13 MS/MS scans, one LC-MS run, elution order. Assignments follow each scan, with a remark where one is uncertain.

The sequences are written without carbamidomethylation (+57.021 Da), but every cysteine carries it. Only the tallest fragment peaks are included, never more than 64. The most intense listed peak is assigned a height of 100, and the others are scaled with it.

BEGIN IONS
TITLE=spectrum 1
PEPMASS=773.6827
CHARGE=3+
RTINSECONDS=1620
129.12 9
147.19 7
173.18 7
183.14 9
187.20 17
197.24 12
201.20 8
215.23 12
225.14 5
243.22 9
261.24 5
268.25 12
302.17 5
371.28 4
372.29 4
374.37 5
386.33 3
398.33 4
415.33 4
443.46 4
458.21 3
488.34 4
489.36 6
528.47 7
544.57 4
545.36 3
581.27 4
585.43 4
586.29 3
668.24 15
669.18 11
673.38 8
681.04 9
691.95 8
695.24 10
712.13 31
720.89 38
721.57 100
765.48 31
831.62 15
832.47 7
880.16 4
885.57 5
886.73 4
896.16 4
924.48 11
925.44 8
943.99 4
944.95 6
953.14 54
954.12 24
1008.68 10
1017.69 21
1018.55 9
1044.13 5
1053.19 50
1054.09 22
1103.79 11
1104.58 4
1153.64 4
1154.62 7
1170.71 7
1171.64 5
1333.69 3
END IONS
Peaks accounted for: y1 +K 147.19, y3 +VK 374.37, y4 +D 489.36, y8 885.57, y8++ 443.46, y11 +W[Dioxidation]DD 1333.69, y15++ 831.62, y16++ +E 896.16, y17++ +G 924.48, y18++ +G 953.14, y19++ +E 1017.69, y20++ +A 1053.19, y21++ +T 1103.79, b2 +LT 215.23, b4 +AE 415.33, y1-H2O 129.12, y18-H2O++ 943.99, y19-H2O++ 1008.68, y20-H2O++ 1044.13, b2-H2O 197.24, b3-H2O 268.25, a2 187.20
Sequence: LTAEGGETGAVW[Dioxidation]DDGSHDDVKK
Confidence: 0.80
Other contenders: other 0.20
Neutral mass: 2318.026 Da

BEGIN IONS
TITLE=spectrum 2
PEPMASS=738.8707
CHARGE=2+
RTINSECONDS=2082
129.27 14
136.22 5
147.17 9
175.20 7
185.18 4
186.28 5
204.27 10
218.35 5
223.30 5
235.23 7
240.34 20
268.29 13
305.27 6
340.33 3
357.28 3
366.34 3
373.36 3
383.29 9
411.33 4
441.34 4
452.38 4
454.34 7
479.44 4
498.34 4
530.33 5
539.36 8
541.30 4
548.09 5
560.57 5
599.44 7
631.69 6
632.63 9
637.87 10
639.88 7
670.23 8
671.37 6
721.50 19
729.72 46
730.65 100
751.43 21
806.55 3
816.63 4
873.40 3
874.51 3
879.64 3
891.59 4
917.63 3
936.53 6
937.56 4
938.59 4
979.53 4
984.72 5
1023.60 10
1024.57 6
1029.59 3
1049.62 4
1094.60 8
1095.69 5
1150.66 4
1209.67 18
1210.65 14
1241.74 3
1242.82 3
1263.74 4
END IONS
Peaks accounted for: y1 +K 147.17, y2 +G 204.27, y3 +T 305.27, y4 +F 452.38, y5 +S 539.36, y7 +PD 751.43, y8 +K 879.64, y9 +G 936.53, y10 +S 1023.60, y11 +A 1094.60, y12 +D 1209.67, b2 +[Delta:H(2)C(2)]-QL 268.29, b3 +D 383.29, b4 +A 454.34, b5 +S 541.30, b9 938.59, y1-H2O 129.27, y2-H2O 186.28, b3-NH3 366.34, b8-NH3 806.55, a2 240.34, parent-H2O++ 729.72, y9 isotope 937.56, y10 isotope 1024.57, y11 isotope 1095.69, y12 isotope 1210.65
Sequence: [Delta:H(2)C(2)]-QLDASGKPDSFTGK
Confidence: 0.90
Other contenders: none in contention
Monoisotopic mass: 1475.7256 Da
Matched intensity: 47%
Bonds covered: 11 of 13
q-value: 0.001
Neutral mass: 1475.727 Da
Stretches of unproven order: Q1-L2, P8-D9

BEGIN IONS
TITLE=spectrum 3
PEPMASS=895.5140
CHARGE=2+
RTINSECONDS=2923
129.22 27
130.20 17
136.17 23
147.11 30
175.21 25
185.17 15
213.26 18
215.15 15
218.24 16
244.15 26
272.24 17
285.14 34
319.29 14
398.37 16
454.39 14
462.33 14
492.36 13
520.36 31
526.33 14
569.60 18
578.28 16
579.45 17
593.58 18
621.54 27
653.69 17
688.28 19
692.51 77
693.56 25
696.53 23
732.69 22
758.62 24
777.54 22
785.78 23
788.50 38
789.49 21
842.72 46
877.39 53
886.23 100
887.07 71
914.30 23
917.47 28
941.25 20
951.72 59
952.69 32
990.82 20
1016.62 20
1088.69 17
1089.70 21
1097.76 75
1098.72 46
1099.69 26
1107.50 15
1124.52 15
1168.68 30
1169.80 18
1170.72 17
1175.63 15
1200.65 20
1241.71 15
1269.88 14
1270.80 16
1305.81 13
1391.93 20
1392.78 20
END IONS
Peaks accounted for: y1 +K 147.11, y4 +PYI 520.36, y9 1097.76, y10 +A 1168.68, y11 +H 1305.81, y11++ 653.69, y13++ +AS 732.69, b2 +LV 213.26, b6 621.54, b7 +A 692.51, b12 1269.88, y1-H2O 129.22, a2 185.17, parent-H2O++ 886.23, immonium Y 136.17, b7 isotope 693.56, y9 isotope 1098.72, y10 isotope 1169.80
Sequence: LVLASHAPPVFHPYIK as its M+1 isotope
Confidence: 0.99
Other contenders: none in contention
Monoisotopic mass: 1788.0087 Da
Matched intensity: 36%
Bonds covered: 7 of 15
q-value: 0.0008
Neutral mass: 1789.013 Da (M+1 peak)
Stretches of unproven order: L1-V2, A4-S5, P8-H12, P13-I15

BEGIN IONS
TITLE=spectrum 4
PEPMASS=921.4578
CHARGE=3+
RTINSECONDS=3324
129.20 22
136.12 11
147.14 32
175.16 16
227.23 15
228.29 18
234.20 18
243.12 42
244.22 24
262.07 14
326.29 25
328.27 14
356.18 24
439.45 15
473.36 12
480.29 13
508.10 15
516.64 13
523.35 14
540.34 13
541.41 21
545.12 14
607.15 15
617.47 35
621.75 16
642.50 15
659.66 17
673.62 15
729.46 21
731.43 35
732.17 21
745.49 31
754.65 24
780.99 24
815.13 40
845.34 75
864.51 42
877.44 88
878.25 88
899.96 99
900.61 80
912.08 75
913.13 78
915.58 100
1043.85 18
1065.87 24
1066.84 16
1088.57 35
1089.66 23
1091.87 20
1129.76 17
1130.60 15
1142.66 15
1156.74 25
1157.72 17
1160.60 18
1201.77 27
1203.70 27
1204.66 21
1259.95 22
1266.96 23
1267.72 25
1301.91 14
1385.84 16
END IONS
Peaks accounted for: y1 +K 147.14, y2 +S 234.20, y6 617.47, y7 +K 745.49, y9++ +DV 480.29, y10 +E 1088.57, y11 +I 1201.77, y20++ 1065.87, y22++ +M[Oxidation]E 1203.70, b2 +NQ 243.12, b3 +L 356.18, b10 1160.60, b13++ +GED 731.43, b14++ +V 780.99, y1-H2O 129.20, b10-H2O 1142.66, a3 328.27, y10 isotope 1089.66
Sequence: NQLM[Oxidation]ESLKAEGEDVIEDVKPTGQSK as its M+1 isotope
Confidence: 0.99
Other contenders: none in contention
Monoisotopic mass: 2760.3488 Da
Matched intensity: 25%
Bonds covered: 12 of 24
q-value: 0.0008
Neutral mass: 2761.352 Da (M+1 peak)
Stretches of unproven order: N1-Q2, M4-E5, S6-E10, G11-D13, D17-V18, P20-Q23

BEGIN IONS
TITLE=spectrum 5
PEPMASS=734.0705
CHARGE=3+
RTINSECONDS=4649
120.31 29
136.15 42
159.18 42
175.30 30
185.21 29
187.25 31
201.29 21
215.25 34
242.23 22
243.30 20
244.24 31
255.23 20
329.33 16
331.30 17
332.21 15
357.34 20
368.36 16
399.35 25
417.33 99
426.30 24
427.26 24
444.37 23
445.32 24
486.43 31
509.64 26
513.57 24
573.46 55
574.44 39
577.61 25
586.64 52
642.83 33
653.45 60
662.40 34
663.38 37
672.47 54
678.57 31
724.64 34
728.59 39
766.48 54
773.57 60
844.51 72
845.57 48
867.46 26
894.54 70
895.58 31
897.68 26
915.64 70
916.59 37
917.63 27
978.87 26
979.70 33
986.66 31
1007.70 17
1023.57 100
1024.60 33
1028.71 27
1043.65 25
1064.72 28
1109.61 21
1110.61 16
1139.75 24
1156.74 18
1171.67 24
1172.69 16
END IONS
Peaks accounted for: y1 +R 175.30, y4 +PIT 486.43, y5 +S 573.46, y6 +V 672.47, y7 +T 773.57, y8 +A 844.51, y9 +A 915.64, y10 +L 1028.71, y11 +Q 1156.74, b9 1043.65, b10 +Q 1171.67, b10++ 586.64, b11++ +L 642.83, b12++ +A 678.57, y11-NH3 1139.75, b10-H2O++ 577.61, immonium F 120.31, immonium Y 136.15, y8 isotope 845.57, y9 isotope 916.59, b10 isotope 1172.69
Sequence: QHLGYFPSIQLAATVSPITR as its M+1 isotope
Confidence: 0.90
Other contenders: none in contention
Monoisotopic mass: 2198.1848 Da
Matched intensity: 37%
Bonds covered: 9 of 19
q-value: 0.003
Neutral mass: 2199.190 Da (M+1 peak)
Stretches of unproven order: Q1-I9, P17-T19

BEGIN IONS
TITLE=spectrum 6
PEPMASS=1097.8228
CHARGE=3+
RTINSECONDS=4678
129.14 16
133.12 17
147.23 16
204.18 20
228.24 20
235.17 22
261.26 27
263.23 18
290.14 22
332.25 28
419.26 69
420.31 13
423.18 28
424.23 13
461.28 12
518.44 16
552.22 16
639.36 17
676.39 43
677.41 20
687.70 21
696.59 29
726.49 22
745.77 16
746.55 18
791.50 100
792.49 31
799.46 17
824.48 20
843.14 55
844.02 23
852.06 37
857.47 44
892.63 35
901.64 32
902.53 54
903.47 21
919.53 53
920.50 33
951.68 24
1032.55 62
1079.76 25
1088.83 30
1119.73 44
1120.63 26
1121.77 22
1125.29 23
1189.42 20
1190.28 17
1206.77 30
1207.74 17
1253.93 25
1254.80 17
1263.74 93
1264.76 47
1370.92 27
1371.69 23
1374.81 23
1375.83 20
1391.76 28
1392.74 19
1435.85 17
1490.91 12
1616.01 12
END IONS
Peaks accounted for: y1 +K 147.23, y2 +N 261.26, y3 +A 332.25, y4 +S 419.26, y5 +V 518.44, y7 +GT 676.39, y8 +N[Deamidated] 791.50, y9 +Q 919.53, y10 +L 1032.55, y11 +S 1119.73, y12 +S 1206.77, y13 +G 1263.74, y14 +Q 1391.76, y14++ 696.59, y15 +V 1490.91, y15++ 745.77, y22++ 1189.42, y23++ +E 1253.93, y25++ +SF 1370.92, b2 +DF 263.23, b3 +C 423.18, b4 +E 552.22, b5 +S 639.36, b13++ 852.06, b14++ +V 901.64, y1-H2O 129.14, y9-NH3 902.53, b14-H2O++ 892.63, a2 235.17, y4 isotope 420.31, y7 isotope 677.41, y8 isotope 792.49, y9-NH3 isotope 903.47, y9 isotope 920.50, y11 isotope 1120.63, y12 isotope 1207.74, y13 isotope 1264.76, y14 isotope 1392.74
Sequence: DFCESFEEWRNDSVVQGSSLQN[Deamidated]GTVSANK
Confidence: 0.95
Other contenders: none in contention
Monoisotopic mass: 3290.4422 Da
Matched intensity: 68%
Bonds covered: 21 of 28
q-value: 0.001
Neutral mass: 3290.447 Da
Stretches of unproven order: D1-F2, E8-S13, G23-T24

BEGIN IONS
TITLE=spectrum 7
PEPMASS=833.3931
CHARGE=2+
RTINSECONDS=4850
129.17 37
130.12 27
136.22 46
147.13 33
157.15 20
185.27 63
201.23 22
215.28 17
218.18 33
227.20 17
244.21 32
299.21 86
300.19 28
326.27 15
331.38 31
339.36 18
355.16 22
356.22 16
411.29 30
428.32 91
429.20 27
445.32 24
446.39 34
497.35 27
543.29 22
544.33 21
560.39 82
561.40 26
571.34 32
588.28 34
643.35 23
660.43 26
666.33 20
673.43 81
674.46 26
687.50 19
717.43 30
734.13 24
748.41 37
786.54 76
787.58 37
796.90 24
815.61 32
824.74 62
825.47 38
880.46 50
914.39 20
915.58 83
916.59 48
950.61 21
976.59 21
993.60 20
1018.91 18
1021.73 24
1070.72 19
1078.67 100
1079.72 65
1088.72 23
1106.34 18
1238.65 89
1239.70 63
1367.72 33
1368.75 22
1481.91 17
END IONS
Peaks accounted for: y1 +K 147.13, y2 +A 218.18, y3 +L 331.38, y4 +D 446.39, y5 +N 560.39, y6 +L 673.43, y7 +L 786.54, y8 +E 915.58, y9 +Y 1078.67, y10 +C 1238.65, y11 +E 1367.72, y12 +N 1481.91, b2 +[Delta:H(2)C(2)]-TG 185.27, b3 +N 299.21, b4 +E 428.32, b5 +C 588.28, b7 +YE 880.46, b8 +L 993.60, y1-H2O 129.17, y2-NH3 201.23, y5-NH3 543.29, b4-NH3 411.29, b5-NH3 571.34, a2 157.15, parent-H2O++ 824.74, immonium Y 136.22, b4 isotope 429.20, y5 isotope 561.40, y6 isotope 674.46, y7 isotope 787.58, y8 isotope 916.59, y9 isotope 1079.72, y10 isotope 1239.70, y11 isotope 1368.75
Sequence: [Delta:H(2)C(2)]-TGNECYELLNDLAK
Confidence: 0.80
Other contenders: other 0.20
Neutral mass: 1664.772 Da

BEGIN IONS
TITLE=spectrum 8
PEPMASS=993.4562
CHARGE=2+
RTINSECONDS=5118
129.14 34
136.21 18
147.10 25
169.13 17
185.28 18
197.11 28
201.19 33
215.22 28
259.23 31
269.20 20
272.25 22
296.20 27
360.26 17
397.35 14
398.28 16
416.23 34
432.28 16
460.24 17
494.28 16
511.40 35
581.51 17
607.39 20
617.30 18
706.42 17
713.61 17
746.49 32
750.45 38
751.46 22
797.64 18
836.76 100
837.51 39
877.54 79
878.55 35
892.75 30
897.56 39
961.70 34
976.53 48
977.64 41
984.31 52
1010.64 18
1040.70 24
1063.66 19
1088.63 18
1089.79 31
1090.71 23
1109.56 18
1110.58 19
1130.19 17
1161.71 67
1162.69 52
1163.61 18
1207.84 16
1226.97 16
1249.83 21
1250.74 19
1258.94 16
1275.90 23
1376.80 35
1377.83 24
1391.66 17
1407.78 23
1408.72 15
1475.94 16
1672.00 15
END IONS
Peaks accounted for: y1 +K 147.10, y3 +NV 360.26, y5 +QE 617.30, y6 +E 746.49, y7 +M 877.54, y8 +V 976.53, y9 +L 1089.79, y12 +GNM[Oxidation] 1407.78, b3 +[Acetyl]-LME 416.23, b6 +YGN 750.45, b7 +M[Oxidation] 897.56, b8 +L 1010.64, b9 +V 1109.56, y1-H2O 129.14, b2-H2O 269.20, b3-H2O 398.28, a2 259.23, parent-H2O++ 984.31, immonium Y 136.21, b6 isotope 751.46, y7 isotope 878.55, y9 isotope 1090.71, y12 isotope 1408.72
Sequence: [Acetyl]-LMEYGNM[Oxidation]LVMEQENVK
Confidence: 0.70
Other contenders: [Acetyl]-LM[Oxidation]EYGNMLVMEQENVK 0.10; other 0.20
The site of the modification is ambiguous.
Neutral mass: 1984.898 Da

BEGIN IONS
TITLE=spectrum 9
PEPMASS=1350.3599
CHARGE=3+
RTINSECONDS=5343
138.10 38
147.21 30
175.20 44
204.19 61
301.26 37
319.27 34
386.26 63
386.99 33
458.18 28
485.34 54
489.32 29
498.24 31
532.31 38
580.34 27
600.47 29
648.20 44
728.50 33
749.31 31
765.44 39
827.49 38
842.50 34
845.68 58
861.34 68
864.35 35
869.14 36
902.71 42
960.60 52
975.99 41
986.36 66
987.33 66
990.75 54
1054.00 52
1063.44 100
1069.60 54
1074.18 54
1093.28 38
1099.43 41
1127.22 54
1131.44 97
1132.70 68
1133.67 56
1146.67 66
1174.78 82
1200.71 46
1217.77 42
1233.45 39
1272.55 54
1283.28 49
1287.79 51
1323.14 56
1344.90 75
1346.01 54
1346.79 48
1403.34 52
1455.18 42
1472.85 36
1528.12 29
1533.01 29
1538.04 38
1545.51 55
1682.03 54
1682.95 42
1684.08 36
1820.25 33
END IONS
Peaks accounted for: y1 +K 147.21, y3 +AT 319.27, y5 +GL 489.32, y12 1132.70, y23++ 1174.78, y25++ +PV 1272.55, y26++ +T 1323.14, b3 +VSN 301.26, b5 +IA 485.34, b6 +Y 648.20, y6-H2O 600.47, y10 or b9 960.60, y30++ or b29++ 1545.51, y12 isotope 1133.67
Sequence: VSNIAYNVVNGICTPVKDQSAPVYITIGDGGN[Deamidated]IEGLATK
Confidence: 0.75
Other contenders: VSNIAYNVVNGICTPVKDQ[Deamidated]SAPVYITIGDGGNIEGLATK 0.05; other 0.20
The site of the modification is ambiguous.
Neutral mass: 4048.058 Da

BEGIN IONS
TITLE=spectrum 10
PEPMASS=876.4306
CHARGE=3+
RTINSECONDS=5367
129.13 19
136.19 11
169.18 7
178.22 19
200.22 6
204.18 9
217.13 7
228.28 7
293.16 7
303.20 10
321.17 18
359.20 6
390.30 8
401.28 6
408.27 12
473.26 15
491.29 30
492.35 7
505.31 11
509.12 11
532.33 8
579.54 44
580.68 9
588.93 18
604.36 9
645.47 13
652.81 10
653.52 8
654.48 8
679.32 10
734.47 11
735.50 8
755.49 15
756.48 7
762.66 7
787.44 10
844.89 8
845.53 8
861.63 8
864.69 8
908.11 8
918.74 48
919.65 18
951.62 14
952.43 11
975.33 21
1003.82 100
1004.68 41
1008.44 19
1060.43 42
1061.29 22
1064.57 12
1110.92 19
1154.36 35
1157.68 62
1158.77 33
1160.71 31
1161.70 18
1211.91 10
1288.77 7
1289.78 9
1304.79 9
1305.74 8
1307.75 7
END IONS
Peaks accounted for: y2 +GK 204.18, y5 +SVD 505.31, y11++ 532.33, y12 +P 1160.71, y13 +K 1288.77, y16++ +ADV 787.44, y17++ +D 844.89, y18++ +F 918.74, y19++ +I 975.33, y20++ +G 1003.82, y21++ +L 1060.43, y22++ +T 1110.92, y23++ +S 1154.36, y24++ +D 1211.91, b2 +[Acetyl]-YD 321.17, b3 +S 408.27, b4 +T 509.12, b6 +LG 679.32, b13++ 734.47, y1-H2O 129.13, y4-NH3 401.28, b2-H2O 303.20, b3-H2O 390.30, b4-H2O 491.29, b5-H2O 604.36, a1 178.22, a2 293.16, immonium Y 136.19, b4-H2O isotope 492.35, y12 isotope 1161.70
Sequence: [Acetyl]-YDSTLGIFDADVKPSGETAISVDGK
Confidence: 0.80
Other contenders: other 0.20
Neutral mass: 2626.270 Da

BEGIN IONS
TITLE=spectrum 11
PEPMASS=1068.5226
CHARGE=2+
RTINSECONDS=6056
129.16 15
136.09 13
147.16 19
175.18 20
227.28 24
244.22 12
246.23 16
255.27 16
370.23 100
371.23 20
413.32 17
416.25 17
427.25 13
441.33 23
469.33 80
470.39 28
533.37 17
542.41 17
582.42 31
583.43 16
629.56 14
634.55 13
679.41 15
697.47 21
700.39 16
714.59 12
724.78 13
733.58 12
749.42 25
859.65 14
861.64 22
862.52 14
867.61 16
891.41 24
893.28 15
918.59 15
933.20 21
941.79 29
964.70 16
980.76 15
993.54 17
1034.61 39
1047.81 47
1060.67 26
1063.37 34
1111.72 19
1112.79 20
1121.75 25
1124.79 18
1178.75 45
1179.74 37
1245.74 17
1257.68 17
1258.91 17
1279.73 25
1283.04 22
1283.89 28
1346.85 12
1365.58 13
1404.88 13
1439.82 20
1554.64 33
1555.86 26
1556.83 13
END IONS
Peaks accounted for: y1 +K 147.16, y2 +V 246.23, y5 +STV 533.37, y6 +T 634.55, y7 +D 749.42, y8 +I 862.52, y10 +GD 1034.61, y11 +S 1121.75, y12 +G 1178.75, y13 +T 1279.73, y14 +C 1439.82, y15 +D 1554.64, y18++ +DVI 941.79, b2 +[Acetyl]-VL 255.27, b3 +D 370.23, b4 +V 469.33, b5 +I 582.42, b6 +D 697.47, y1-H2O 129.16, b6-H2O 679.41, a2 227.28, a4 441.33, b3 isotope 371.23, b4 isotope 470.39, b5 isotope 583.43, y12 isotope 1179.74
Sequence: [Acetyl]-VLDVIDCTGSGDIDTSTVVK
Confidence: 0.85
Other contenders: other 0.15
Monoisotopic mass: 2135.0304 Da
Matched intensity: 52%
Bonds covered: 15 of 19
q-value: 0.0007
Neutral mass: 2135.031 Da
Stretches of unproven order: V1-L2, G11-D12, S16-V18

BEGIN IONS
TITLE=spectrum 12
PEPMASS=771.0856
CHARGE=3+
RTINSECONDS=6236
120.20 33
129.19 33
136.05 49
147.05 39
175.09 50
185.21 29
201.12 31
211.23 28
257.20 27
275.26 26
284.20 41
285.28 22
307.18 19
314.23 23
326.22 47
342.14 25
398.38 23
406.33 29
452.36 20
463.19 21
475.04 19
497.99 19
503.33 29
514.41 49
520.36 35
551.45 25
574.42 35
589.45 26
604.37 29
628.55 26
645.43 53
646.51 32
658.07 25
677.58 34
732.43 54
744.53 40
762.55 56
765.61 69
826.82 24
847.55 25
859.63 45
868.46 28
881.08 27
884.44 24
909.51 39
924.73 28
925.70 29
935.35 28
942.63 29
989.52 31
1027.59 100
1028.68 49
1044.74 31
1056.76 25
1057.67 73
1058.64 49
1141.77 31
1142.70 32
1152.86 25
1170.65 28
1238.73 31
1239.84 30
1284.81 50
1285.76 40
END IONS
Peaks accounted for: y1 +R 175.09, y4 +TLN 503.33, y5 +A 574.42, y6 +A 645.43, y7 +V 744.53, y8 +D 859.63, y10 +PA 1027.59, y10++ 514.41, y11 +N 1141.77, b3++ +[Acetyl]-HLQ 211.23, b6 +LPT 732.43, b8 +PI 942.63, b9 +D 1057.67, b10 +I 1170.65, b11 +N 1284.81, b2-H2O 275.26, y10 isotope 1028.68, b9 isotope 1058.64, b11 isotope 1285.76
Sequence: [Acetyl]-HLQLPTPIDINPADVAATLNR
Confidence: 0.75
Other contenders: other 0.25
Neutral mass: 2310.235 Da

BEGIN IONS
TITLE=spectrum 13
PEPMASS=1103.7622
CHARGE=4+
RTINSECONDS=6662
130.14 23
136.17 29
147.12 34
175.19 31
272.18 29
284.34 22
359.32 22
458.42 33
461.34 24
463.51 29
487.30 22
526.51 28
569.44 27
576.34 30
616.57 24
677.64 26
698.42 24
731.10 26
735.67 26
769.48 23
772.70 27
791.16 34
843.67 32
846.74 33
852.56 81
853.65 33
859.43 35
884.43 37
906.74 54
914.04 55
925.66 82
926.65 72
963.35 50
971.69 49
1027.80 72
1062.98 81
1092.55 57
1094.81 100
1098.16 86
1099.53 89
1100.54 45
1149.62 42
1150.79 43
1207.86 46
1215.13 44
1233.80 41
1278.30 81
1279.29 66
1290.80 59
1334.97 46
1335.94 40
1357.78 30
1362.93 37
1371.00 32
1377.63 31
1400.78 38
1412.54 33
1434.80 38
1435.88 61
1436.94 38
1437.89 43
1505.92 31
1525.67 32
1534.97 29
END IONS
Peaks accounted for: y1 +K 147.12, y4 +QFF 569.44, y7 +PCV 925.66, y7++ 463.51, y12 1400.78, y24++ 1357.78, b8++ 487.30, b16++ 963.35, b18++ +EE 1092.55, b22++ 1334.97, b23++ +A 1371.00, b27++ 1534.97, y1-NH3 130.14, immonium Y 136.17
Sequence: VVDEYN[Deamidated]HDVHFVEIDIEEDQEIAEAAGIM[Oxidation]GTPCVQFFK as its M+1 isotope
Confidence: 0.45
Other contenders: VVDEYNHDVHFVEIDIEEDQEIAEAAGIM[Oxidation]GTPCVQFFK as its M+2 isotope 0.40; other 0.15
A deamidated peptide is hard to tell from a heavier isotope of the unmodified one.
Neutral mass: 4411.020 Da (M+1 peak)

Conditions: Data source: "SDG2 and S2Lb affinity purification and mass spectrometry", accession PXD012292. The sample material stems from Arabidopsis thaliana. The sample: material: seedlings; time: 10 days old. Digestion of the proteins employed trypsin. Measurements were performed with Orbitrap Fusion as the instrument. Expect fragment mass errors of up to 0.5 m/z.